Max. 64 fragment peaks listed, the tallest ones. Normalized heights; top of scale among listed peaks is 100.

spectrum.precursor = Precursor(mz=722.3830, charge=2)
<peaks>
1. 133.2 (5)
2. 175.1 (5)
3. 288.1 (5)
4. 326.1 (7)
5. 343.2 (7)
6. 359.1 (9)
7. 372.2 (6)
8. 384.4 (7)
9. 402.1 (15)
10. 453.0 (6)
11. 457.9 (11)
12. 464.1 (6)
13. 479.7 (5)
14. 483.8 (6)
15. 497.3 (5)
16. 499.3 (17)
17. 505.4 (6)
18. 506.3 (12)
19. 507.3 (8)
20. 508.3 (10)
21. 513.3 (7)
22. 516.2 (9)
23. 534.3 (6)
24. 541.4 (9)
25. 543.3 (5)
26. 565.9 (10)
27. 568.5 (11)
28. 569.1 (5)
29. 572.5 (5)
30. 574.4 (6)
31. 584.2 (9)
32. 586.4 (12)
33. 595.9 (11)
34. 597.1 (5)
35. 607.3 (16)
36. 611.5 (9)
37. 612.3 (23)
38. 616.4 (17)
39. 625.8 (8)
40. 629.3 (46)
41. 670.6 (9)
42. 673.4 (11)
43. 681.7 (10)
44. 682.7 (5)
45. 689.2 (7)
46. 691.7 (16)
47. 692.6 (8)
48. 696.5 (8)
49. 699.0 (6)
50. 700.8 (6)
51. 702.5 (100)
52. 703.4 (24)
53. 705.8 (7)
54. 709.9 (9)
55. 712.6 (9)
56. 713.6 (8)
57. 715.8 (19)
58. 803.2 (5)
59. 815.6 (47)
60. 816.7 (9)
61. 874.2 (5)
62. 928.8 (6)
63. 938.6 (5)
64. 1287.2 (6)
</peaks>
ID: (+43.01)-AGDDNLLPVAFLR
ID confidence: weak, 60%
Close rivals: none
Neutral mass: 1442.751 Da
Fragment assignments:
702.5 → y6+
815.6 → y7+
629.3 → b6+
703.4 → y6+ isotope
612.3 → b6-NH3+
499.3 → b5-NH3+
402.1 → b4+
506.3 → y4+
816.7 → y7+ isotope
516.2 → b5+
928.8 → y8+
175.1 → y1+
288.1 → y2+

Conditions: The material is from Methylorubrum extorquens PA1. The sample: strain: PA1; material: bacterial cells; setting: in planta (Arabidopsis thaliana phyllosphere). The protease here was trypsin. Which instrument and fragmentation? Orbitrap Fusion and HCD. Fragments were measured at unit resolution, so match them within 0.5 m/z.